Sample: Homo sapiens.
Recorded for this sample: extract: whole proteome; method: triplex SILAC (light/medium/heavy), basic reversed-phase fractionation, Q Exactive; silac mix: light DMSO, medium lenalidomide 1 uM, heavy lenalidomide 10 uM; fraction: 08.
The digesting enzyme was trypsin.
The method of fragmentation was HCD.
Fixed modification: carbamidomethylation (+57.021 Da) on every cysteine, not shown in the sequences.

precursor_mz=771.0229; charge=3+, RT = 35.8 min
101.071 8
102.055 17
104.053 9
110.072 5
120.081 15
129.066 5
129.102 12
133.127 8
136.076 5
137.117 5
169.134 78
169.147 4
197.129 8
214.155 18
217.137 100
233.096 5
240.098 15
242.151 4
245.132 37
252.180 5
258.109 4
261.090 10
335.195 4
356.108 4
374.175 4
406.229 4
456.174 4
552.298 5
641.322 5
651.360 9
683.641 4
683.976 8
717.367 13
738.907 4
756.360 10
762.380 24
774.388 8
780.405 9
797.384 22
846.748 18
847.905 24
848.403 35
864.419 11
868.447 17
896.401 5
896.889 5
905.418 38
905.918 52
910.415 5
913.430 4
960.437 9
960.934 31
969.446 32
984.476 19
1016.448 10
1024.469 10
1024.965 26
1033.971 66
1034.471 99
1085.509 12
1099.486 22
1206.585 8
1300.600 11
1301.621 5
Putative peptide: LMEQDTCNLEEEERKASTK [secure]
Modifications: only the fixed ones
Chemical formula: C92H155N27O38S2
Calculated mass: 2310.0468 Da
Error: +0.0 ppm
Backbone bonds with an ion: 10 of 18
From protein: Structural maintenance of chromosomes protein 5 (SMC5, Q8IY18)
Protein positions: 720-738
Precursor neutral mass: 2310.047 Da
What each peak is: a2 217.137 | y17++ isotope 1034.471 | y17++ 1033.971 | y15++ isotope 905.918 | y15++ 905.418 | b2 245.132 | y14++ isotope 848.403 | y16++ 969.446 | y16-NH3++ 960.934 | y17-H2O++ 1024.965 | y14++ 847.905 | y18++ 1099.486 | y13++ 797.384 | immonium E 102.055 | int. EQ-H2O 240.098 | y12++ 717.367 | y1-H2O 129.102 | int. ME 261.090 | immonium M 104.053 | y16-H2O++ 960.437 | y10 1206.585 | immonium Q 101.071 | int. ME-CO 233.096 | y4 406.229 | b3 374.175 | int. EQ 258.109 | y3 335.195